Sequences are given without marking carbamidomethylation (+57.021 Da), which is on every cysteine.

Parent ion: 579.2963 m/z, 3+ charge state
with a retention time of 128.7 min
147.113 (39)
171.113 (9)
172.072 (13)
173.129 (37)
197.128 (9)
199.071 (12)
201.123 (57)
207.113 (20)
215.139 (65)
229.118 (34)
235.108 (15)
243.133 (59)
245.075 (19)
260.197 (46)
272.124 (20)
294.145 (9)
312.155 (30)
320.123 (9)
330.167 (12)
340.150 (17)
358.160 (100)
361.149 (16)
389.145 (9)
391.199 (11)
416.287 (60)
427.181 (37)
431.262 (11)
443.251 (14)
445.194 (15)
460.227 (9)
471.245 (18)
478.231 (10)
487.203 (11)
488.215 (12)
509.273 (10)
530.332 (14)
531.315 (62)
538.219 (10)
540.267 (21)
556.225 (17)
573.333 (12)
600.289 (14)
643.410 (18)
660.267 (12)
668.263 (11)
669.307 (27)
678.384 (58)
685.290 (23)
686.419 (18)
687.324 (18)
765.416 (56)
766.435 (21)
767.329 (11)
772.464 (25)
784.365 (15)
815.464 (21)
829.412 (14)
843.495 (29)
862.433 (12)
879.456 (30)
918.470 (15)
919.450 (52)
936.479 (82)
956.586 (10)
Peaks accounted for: 147.113 is y1; 260.197 is y2; 416.287 is y4; 531.315 is y5; 678.384 is y6; 765.416 is y7; 879.456 is y8; 936.479 is y9; 243.133 is b2; 358.160 is b3; 471.245 is b4; 600.289 is b5; 687.324 is b6; 862.433 is y8-17; 918.470 is y9-18; 919.450 is y9-17; 460.227 is y9-17^2+; 340.150 is b3-18; 669.307 is b6-18; 215.139 is a2; 330.167 is a3; 443.251 is a4; 171.113 is internal IG; 172.072 is internal GN; 173.129 is internal SI-28; 201.123 is internal SI; 207.113 is internal SF-28; 229.118 is internal DL; 235.108 is internal SF; 245.075 is internal ED; 272.124 is internal DGV; 320.123 is internal FDG; 445.194 is internal DLES; 487.203 is internal EDLE
Peptide call: LEDLESIGNSFDGVLK 0.99
Molecular formula: C76H122N18O28 | Error: -0.3 ppm | Bonds covered: 13 of 15 | Protein match: Ribonuclease Y 1 (rny1, Q6MNQ3) | Protein positions: 446-461 | Precursor neutral mass: 1734.867 Da

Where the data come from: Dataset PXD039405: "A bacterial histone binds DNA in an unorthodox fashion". Experimental condition: organism: Bdellovibrio bacteriovorus; material: cells; extract: whole cell extract; method: Q Exactive, HCD, 120 min gradient. Proteins were digested with trypsin. Fragment ions were generated by HCD.